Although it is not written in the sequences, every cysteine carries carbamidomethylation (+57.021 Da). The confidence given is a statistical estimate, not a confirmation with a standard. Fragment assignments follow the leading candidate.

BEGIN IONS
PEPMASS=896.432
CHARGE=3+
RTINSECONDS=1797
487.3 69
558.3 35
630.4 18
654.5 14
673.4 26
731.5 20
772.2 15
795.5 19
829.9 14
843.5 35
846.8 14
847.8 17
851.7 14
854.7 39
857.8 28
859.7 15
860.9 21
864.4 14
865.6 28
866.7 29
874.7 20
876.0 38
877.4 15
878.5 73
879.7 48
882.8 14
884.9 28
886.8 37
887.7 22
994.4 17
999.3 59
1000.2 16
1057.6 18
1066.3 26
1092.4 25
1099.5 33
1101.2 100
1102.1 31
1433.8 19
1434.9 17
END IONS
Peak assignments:
y4: 487.3
y5 +A: 558.3
y6 +D: 673.4
b8: 795.5
b9 +A: 866.7
b18++: 857.8
b23++: 1101.2
b21-H2O++: 999.3
y8 or y17-NH3++: 859.7
Assignment: QVAAWPAAASTSSTAELADSVDAPQSR [highly likely, 90%]
Mods: none; Matched intensity: 33%; Cleavages seen: 6 of 26; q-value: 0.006; Source protein: Cupin-like_domain/JmjC_domain_-_hydroxylase_-_putative (LINF_270019900, A0A6L0XHL7); Location: 229-255; Neutral mass: 2686.274 Da; Cleavage: one end was not made by the enzyme; Residues whose order the peaks leave open: Q1-A8, S10-A18, D19-V21, P24-R27

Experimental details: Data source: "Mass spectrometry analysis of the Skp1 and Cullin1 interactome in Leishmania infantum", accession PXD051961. The sample derives from Leishmania infantum. Affinity purification–mass spectrometry was used to define the interactomes of the Cullin-1-RING ligase components SKP1 and CUL1 in Leishmania infantum promastigotes. Lines expressing endogenously tagged 3xmyc-mCherry::SKP1 or 3xmyc-mCherry::CUL1 (three replicates each) were immunoprecipitated with anti-myc beads and compared to the untagged parental Cas9 T7 line (two replicates) as a negative control. Sample details: material: promastigote cells; genotype: 3xmyc-mCherry::SKP1 tagged; treatment: anti-myc pull-down, bait SKP1; extract: anti-myc immunoprecipitate, on-bead tryptic digest. Protease: trypsin. Fragment spectra were generated by CID and measured on LTQ Orbitrap Velos. Fragment tolerance: 0.5 m/z.